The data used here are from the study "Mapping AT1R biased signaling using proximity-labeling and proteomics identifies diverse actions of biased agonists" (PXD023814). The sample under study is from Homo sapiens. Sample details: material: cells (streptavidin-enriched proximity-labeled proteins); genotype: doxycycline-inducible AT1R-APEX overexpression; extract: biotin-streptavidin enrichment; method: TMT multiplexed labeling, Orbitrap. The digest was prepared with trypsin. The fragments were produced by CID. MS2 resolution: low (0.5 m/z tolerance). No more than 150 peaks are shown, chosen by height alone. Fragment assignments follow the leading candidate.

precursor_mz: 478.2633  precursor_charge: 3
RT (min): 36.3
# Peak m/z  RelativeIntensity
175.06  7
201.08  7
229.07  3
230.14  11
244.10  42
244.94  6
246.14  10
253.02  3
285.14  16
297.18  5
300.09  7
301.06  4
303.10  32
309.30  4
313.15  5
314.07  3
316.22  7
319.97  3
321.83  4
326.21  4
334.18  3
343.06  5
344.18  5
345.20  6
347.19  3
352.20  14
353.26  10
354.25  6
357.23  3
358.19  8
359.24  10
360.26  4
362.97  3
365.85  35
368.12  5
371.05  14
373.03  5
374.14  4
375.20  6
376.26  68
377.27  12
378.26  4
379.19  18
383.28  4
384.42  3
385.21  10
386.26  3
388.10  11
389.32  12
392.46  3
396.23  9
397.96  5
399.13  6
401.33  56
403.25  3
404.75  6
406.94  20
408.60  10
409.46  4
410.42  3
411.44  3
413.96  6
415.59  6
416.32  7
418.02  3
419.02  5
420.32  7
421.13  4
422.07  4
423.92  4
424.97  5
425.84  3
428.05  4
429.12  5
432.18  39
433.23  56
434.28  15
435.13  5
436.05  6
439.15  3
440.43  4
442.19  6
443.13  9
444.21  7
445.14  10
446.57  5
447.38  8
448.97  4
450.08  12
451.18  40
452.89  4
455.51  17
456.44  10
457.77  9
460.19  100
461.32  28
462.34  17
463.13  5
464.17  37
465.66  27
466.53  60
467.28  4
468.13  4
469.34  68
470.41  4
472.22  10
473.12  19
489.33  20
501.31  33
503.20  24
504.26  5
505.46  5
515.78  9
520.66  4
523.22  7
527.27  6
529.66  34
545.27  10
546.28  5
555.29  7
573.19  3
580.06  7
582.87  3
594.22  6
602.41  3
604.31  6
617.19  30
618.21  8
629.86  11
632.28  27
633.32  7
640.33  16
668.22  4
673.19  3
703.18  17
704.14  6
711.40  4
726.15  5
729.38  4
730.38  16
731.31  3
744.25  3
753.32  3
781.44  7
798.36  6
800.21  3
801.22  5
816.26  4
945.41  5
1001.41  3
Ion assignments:
175.06 y1
246.14 y2
432.18 y3
503.20 y4
632.28 y5
703.18 y6
352.20 y6²⁺
408.60 y7²⁺
545.27 y10²⁺
445.14 b2
617.19 b4
730.38 b5
365.85 b5²⁺
401.33 b6²⁺
465.66 b7²⁺
1001.41 b8
501.31 b8²⁺
629.86 b10²⁺
472.22 precursor-H2O³⁺
504.26 y4+i
618.21 b4+i
633.32 y5+i
704.14 y6+i
731.31 b5+i
Sequence: (tmt)-NTTAIAEAWAR
Conf.: almost certain
Other possibilities: n/a
Calculated mass: 1431.7673 Da
Residues the ladder does not order: T3-A4